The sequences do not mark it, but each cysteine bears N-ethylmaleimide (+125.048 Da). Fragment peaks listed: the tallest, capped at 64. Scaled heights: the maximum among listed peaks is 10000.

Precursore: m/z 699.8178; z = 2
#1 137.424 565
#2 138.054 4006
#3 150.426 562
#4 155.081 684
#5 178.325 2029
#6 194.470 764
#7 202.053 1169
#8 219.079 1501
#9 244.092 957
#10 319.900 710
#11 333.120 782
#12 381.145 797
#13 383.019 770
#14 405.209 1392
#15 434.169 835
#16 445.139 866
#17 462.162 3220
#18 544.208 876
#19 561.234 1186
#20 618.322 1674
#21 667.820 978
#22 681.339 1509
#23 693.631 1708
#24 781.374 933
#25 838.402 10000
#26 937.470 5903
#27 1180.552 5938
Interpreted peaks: 405.21 is y4+, 618.32 is y6+ +NV, 781.37 is y7+ +Y, 838.40 is y8+ +G, 937.47 is y9+ +V, 1180.55 is y11+ +NE, 219.08 is b2+ +AM[+15.9949], 333.12 is b3+ +N, 462.16 is b4+ +E, 561.23 is b5+ +V, 155.08 is b2-CH4SO+, 445.14 is b4-NH3+, 544.21 is b5-NH3+, 434.17 is a4+, 667.82 is parent-CH4SO++, 244.09 is NE internal
Ranking: {"AM[+15.9949]NEVGYNVNGSK": "99%"}
Modifications: oxidation on M2
Molecular formula: C57H91N17O22S
Residues whose order the peaks leave open: A1-M2, N8-V9, N10-K13

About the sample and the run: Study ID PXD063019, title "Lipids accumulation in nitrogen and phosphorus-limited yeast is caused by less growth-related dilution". The study's record names Yarrowia lipolytica and Rhodotorula toruloides. Recorded for this sample: strain: IFO0880; material: cells; method: label-free data-dependent acquisition, Orbitrap Fusion Lumos. The proteins were cleaved with trypsin. Spectra were acquired by HCD fragmentation.